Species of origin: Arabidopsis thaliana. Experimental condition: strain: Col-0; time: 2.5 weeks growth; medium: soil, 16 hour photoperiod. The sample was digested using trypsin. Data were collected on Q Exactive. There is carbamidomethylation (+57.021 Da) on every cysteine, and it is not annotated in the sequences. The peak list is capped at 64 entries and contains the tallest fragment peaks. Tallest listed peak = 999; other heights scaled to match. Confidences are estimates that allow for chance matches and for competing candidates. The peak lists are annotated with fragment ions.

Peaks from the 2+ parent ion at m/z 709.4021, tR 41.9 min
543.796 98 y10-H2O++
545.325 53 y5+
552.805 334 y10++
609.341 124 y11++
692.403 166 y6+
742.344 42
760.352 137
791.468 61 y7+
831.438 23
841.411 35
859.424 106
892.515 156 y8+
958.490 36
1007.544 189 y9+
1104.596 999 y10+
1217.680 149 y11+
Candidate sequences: {"TVLPDTVFEAVVK": "very strong"}
Formula: C66H108N14O20
Precursor mass error: +2.3 ppm
Share of listed intensity explained: 86%
Bond coverage: 7 of 12
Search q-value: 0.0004
Source protein: Cytochrome f (petA, P56771)
Protein's organism: Arabidopsis thaliana
Observed mass: 1416.790 Da
Order taken from the database: T1-V2, E9-K13